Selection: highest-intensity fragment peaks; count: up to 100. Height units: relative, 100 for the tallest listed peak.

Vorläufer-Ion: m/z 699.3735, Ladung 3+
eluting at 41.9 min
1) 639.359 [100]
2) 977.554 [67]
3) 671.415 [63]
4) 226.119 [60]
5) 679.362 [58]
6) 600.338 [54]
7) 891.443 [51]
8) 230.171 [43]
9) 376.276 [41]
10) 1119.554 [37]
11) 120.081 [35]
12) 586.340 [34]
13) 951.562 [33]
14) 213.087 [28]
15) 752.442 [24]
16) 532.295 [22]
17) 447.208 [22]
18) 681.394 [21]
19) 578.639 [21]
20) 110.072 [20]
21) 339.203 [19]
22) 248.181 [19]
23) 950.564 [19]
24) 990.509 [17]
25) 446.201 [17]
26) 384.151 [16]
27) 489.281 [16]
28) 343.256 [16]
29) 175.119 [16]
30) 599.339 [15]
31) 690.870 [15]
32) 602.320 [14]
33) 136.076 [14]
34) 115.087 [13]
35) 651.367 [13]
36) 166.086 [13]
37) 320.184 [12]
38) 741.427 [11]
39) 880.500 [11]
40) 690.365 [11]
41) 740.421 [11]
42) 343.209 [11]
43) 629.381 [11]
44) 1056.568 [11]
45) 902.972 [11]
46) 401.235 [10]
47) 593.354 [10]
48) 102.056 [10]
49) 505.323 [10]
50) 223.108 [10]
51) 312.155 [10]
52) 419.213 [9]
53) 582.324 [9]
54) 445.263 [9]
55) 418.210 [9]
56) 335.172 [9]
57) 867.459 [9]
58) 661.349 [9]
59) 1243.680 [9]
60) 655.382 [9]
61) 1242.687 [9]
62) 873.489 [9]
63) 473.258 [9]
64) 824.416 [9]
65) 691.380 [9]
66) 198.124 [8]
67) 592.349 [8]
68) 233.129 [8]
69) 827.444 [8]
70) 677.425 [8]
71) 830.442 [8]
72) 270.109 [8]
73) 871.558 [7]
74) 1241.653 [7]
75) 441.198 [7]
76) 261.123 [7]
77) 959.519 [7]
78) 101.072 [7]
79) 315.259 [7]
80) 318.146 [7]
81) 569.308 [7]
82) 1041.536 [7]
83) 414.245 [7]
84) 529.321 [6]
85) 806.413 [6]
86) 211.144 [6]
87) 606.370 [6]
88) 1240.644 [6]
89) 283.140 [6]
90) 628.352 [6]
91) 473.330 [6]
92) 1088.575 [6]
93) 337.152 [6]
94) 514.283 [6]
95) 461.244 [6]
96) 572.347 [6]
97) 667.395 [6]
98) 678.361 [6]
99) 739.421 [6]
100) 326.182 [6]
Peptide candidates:
* [TMT6plex]-SQSFPDVEPQLPQAPAR (confidence 99%)
Mods: a TMT 6/10/11-plex tag on the N-terminus; Precursor mass error: +4.1 ppm; Explained intensity: 39%; Bond coverage: 12 of 16; From protein: Tensin 1 (Tns1, A0A8I6A656); Position in protein: 792-808; Taxon: Rattus norvegicus
Peaks accounted for: imm(Q) 101.072, imm(E) 102.056, imm(F) 120.081, y(1)+ 175.119, intact tag 230.171, internal-PDV 312.155, y(6)++ 320.184, y(3)-NH3+ 326.182, internal-PQL 339.203, y(3)+ 343.209, y(4)+ 414.245, internal-PDVE 441.198, b(2)+ 445.263, y(9)++ 489.281, b(3)-H2O+ 514.283, b(3)+ 532.295, y(6)+ 639.359, a(4)+ 651.367, b(4)-H2O+ 661.349, b(4)+ 679.362, y(7)+ 752.442, y(8)+ 880.500, b(6)+ 891.443, y(9)+ 977.554, b(7)+ 990.509, b(8)+ 1119.554

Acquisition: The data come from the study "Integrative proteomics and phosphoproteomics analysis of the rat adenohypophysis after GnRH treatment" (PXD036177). Organism of origin: Rattus norvegicus. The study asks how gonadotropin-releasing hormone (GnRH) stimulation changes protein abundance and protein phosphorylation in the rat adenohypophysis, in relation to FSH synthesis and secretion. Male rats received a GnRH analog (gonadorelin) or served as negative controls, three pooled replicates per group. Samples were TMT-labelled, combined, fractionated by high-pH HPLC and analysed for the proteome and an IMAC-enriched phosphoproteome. The peptides result from digestion with trypsin. Instrument: Q Exactive HF, HCD.